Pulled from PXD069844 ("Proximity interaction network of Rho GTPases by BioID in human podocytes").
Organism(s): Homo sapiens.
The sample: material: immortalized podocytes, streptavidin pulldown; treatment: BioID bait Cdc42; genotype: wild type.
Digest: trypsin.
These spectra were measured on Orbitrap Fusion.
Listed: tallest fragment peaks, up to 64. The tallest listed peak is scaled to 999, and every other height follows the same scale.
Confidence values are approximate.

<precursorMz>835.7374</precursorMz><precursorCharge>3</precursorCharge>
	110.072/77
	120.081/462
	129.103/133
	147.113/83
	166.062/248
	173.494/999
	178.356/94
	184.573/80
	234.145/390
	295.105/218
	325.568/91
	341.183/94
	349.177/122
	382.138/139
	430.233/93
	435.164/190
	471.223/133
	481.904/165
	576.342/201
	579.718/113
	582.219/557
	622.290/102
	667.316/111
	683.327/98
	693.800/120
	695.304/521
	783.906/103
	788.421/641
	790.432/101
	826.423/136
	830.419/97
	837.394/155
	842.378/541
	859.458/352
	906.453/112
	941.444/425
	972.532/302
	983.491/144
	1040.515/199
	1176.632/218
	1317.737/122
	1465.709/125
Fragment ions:
110.072  imm. H
120.081  imm. F
129.103  y1-H2O
147.113  y1
166.062  b1
234.145  y2
295.105  b2
341.183  internal PDK
349.177  y3
382.138  b3
430.233  y8^2
435.164  b4-H2O
471.223  b8^2
576.342  y5
582.219  b5
693.800  b12^2
695.304  b6
788.421  y7
842.378  b7
859.458  y8
941.444  b8
972.532  y9
1040.515  b9
1176.632  y11
1465.709  y13
Leading candidate: (+27.99)-HESAEIFVVC(+58.01)QGFLAPDKVDSK
Estimated confidence: 85%
Other contenders: nothing close
Modified residues: formylation on the N-terminus and carboxymethylation on C10; Bond coverage: 17 of 21; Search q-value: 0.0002; Protein: pre-rRNA 2'-O-ribose RNA methyltransferase FTSJ3 (FTSJ3, Q8IY81); Species: Homo sapiens; Measured neutral mass: 2504.190 Da